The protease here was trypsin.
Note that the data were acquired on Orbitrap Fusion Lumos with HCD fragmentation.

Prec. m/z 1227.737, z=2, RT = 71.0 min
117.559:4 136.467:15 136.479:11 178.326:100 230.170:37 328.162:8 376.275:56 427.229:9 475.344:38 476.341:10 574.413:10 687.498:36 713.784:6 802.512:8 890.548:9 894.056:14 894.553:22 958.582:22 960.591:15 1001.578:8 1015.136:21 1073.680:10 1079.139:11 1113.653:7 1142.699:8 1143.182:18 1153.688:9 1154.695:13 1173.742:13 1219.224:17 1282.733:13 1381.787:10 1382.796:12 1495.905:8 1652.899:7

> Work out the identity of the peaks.
y(1) +K(+229.16) 376.28, y(2) +V 475.34, y(3) +V 574.41, y(4) +L 687.50, y(7) +ASD 960.59, y(8) +L 1073.68, y(13)++ 894.06, b(5) 427.23, b(10) 1153.69, b(11) +E 1282.73, p-NH3++ 1219.22, internal-AGAQ 328.16, tag ion 230.17, y(13)++ isotope 894.55

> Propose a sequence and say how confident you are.
VAGAQIQGAK(+229.16)EVLASDLVVK(+229.16) [99%]

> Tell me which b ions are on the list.
b5, b10 and b11.

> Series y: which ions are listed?
y1, y2, y3, y4, y7, y8 and y13.